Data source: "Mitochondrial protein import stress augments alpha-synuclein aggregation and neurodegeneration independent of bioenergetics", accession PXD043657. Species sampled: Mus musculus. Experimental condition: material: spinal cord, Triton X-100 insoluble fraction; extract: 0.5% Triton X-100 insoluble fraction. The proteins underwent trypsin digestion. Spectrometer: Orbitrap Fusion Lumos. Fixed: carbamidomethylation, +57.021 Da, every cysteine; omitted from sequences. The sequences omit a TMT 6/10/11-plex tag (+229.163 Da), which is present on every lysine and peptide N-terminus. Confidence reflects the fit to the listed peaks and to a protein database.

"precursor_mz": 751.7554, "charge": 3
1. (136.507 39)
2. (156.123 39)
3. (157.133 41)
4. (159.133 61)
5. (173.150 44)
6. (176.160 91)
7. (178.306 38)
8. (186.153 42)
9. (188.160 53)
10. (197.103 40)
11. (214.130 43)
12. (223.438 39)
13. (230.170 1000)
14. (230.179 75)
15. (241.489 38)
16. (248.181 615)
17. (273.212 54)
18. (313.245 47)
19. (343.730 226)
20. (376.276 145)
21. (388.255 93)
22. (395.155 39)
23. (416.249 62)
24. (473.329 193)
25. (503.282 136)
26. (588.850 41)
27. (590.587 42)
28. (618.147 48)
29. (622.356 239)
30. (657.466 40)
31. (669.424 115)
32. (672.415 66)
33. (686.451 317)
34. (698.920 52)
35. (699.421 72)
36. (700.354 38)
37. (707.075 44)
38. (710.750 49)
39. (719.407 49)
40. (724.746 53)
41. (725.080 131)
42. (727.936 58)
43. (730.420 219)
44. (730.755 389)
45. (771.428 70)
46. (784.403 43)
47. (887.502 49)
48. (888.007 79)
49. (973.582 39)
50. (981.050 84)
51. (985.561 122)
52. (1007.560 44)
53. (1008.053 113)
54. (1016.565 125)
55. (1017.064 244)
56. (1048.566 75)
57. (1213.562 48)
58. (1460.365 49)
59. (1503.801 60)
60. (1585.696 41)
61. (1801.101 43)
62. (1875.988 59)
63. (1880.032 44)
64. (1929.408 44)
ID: WSFM(+15.99)NKPSDGRPK
Confidence: almost certain, 99%
Lower-ranked matches: none in contention
Chemical formula: C93[13C]12H164N23[15N]3O26S
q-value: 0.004
Protein match: NADH dehydrogenase [ubiquinone] flavoprotein 1, mitochondrial (Ndufv1, Q91YT0)
Residues: 99-111
Neutral mass: 2252.244 Da
Residues the ladder does not order: F3-K6, P7-D9, G10-R11
Assignments: 230.17 [tag ion] | 730.76 [precursor-CH4SO^3+i] | 686.45 [y4] | 622.36 [a3] | 343.73 [y4^2] | 730.42 [precursor-CH4SO^3] | 473.33 [y2] | 376.28 [y1] | 503.28 [b2] | 985.56 [y7] | 669.42 [y4-NH3] | 388.26 [a1] | 416.25 [b1] | 1503.80 [b9-CH4SO] | 784.40 [b9^2]